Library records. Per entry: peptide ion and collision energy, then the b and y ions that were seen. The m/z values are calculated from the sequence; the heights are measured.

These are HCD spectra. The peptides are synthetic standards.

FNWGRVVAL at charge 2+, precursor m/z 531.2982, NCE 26
pic 800.4777 intensité 100 y7
pic 859.4573 intensité 54 b7
pic 262.1186 intensité 52 b2
pic 614.3984 intensité 48 y6
pic 203.1390 intensité 47 y2
pic 132.1019 intensité 29 y1
pic 930.4944 intensité 27 b8
pic 914.5207 intensité 20 y8
pic 760.3889 intensité 18 b6
pic 465.7509 intensité 10 b8^2
pic 380.6981 intensité 8 b6^2
pic 400.7425 intensité 8 y7^2
pic 430.2323 intensité 8 b7^2
pic 661.3205 intensité 5 b5
pic 448.1979 intensité 4 b3
pic 302.2074 intensité 3 y3
pic 557.3770 intensité 3 y5
pic 331.1639 intensité 2 b5^2

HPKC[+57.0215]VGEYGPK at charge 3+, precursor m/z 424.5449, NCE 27
pic 567.7842 intensité 100 y10^2
pic 650.3144 intensité 68 y6
pic 464.2504 intensité 31 y4
pic 909.4135 intensité 24 y8
pic 301.1870 intensité 16 y3
pic 749.3828 intensité 16 y7
pic 244.1656 intensité 14 y2
pic 262.1259 intensité 13 b4^2
pic 519.2579 intensité 13 y9^2
pic 235.1190 intensité 12 b2
pic 593.2930 intensité 12 y5
pic 514.7346 intensité 8 b9^2
pic 311.6601 intensité 7 b5^2
pic 147.1128 intensité 5 y1
pic 404.6922 intensité 5 b7^2
pic 363.2139 intensité 4 b3
pic 523.2446 intensité 3 b4
pic 563.2609 intensité 3 b10^2
pic 1037.5084 intensité 3 y9
pic 232.6288 intensité 2 y4^2
pic 340.1709 intensité 2 b6^2
pic 455.2104 intensité 2 y8^2
pic 486.2238 intensité 2 b8^2
pic 622.3130 intensité 2 b5
pic 679.3344 intensité 2 b6
pic 808.3770 intensité 2 b7
pic 1028.4618 intensité 2 b9

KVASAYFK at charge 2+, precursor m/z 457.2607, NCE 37
pic 294.1812 intensité 100 y2
pic 686.3508 intensité 73 y6
pic 147.1128 intensité 60 y1
pic 457.2445 intensité 38 y3
pic 785.4192 intensité 35 y7
pic 615.3137 intensité 23 y5
pic 528.2817 intensité 15 y4
pic 228.1707 intensité 8 b2
pic 620.3402 intensité 8 b6
pic 299.2078 intensité 3 b3
pic 767.4086 intensité 3 b7